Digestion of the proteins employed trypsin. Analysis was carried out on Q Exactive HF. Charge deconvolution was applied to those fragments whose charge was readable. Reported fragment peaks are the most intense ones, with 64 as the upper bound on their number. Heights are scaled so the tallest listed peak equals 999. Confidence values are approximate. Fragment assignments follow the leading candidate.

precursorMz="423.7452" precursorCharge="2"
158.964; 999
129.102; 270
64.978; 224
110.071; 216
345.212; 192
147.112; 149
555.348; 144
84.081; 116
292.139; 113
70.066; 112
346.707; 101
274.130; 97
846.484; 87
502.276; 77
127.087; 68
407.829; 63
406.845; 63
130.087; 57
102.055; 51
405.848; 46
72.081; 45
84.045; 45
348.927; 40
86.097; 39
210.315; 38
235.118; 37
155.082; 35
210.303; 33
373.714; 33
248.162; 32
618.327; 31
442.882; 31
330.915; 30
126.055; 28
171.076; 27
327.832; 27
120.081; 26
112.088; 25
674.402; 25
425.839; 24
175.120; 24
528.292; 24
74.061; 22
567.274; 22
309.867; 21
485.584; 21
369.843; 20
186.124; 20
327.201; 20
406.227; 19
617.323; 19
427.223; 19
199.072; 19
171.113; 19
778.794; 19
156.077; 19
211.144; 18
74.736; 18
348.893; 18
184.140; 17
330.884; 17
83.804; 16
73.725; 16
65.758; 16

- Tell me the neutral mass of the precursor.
  The value is 845.476 Da, the product of (m/z − 1.00728) and 2.

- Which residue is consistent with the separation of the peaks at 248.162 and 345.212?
  gap=97.050; residue=proline (P); residue mass=97.053

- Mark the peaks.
  147.112,y_1
248.162,y_2
345.212,y_3
555.348,y_5
346.707,y_6 2+
155.082,b_2
292.139,b_3
502.276,b_5
129.102,y_1-H2O
130.087,y_1-NH3
327.201,y_3-H2O
674.402,y_6-H2O
274.130,b_3-H2O
127.087,a_2
846.484,p
70.066,imm(P)
74.061,imm(T)
84.081,imm(K-NH3)
86.097,imm(L/I)
110.071,imm(H)

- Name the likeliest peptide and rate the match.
  GPHPLPTK (confidence 0.99)

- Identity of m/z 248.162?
  m/z 248.162: y_2, the last 2 residues (TK), charge 1+.

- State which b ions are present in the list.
  b2, b3 and b5.